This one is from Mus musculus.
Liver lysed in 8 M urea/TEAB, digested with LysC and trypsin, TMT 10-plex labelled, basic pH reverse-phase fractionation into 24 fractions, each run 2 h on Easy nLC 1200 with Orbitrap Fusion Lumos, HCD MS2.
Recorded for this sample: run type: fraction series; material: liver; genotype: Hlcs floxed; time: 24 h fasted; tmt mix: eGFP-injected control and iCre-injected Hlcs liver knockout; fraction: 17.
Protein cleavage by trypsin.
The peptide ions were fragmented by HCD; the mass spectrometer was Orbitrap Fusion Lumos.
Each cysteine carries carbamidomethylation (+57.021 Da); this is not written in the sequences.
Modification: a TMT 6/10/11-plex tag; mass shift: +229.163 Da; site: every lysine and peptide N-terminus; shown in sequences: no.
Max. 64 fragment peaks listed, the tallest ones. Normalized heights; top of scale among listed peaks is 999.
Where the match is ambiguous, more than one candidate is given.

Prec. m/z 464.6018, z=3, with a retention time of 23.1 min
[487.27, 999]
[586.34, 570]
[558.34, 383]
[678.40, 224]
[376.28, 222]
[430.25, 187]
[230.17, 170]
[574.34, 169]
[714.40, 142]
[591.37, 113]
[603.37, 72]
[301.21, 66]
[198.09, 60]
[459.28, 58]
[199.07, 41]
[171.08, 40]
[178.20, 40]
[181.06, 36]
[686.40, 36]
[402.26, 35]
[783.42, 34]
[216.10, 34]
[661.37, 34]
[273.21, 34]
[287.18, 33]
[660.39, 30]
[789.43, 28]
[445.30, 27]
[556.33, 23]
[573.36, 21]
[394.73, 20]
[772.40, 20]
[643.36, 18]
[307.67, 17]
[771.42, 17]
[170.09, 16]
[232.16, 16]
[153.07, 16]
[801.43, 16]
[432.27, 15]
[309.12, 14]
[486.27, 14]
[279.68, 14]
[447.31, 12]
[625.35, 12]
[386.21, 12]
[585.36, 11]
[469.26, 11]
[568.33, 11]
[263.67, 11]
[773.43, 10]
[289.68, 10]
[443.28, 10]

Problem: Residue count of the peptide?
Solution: It has 9 residues.

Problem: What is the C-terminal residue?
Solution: That is lysine (K).

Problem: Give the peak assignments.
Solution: 198.09 -> int QS-H2O; 216.10 -> int QS; 230.17 -> whole tag; 232.16 -> y(2)(2+); 273.21 -> a(1); 287.18 -> y(3)-H2O(2+); 301.21 -> b(1); 376.28 -> y(1); 394.73 -> y(5)-H2O(2+); 402.26 -> a(2); 430.25 -> b(2); 445.30 -> y(2)-H2O; 459.28 -> a(3); 469.26 -> b(3)-H2O; 487.27 -> b(3); 558.34 -> a(4); 568.33 -> b(4)-H2O; 573.36 -> y(3)-H2O; 574.34 -> y(3)-NH3; 586.34 -> b(4); 591.37 -> y(3); 660.39 -> y(4)-H2O; 661.37 -> y(4)-NH3; 678.40 -> y(4); 686.40 -> a(5); 714.40 -> b(5); 773.43 -> a(6); 783.42 -> b(6)-H2O; 789.43 -> y(5)-NH3; 801.43 -> b(6)

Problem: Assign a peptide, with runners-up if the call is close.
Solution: AEGVQSQSK
P(correct): 0.99

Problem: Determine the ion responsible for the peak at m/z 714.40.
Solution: mz=714.40; ion=b(5); description=the first 5 residues (AEGVQ), charge 1+

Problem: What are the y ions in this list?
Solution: y1, y2, y3 and y4.

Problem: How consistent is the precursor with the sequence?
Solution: m/z (calc) = 464.6013; error = +1.0 ppm.

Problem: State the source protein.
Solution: Ribosome-binding protein 1 (Rrbp1, Q99PL5), residues 703 to 711.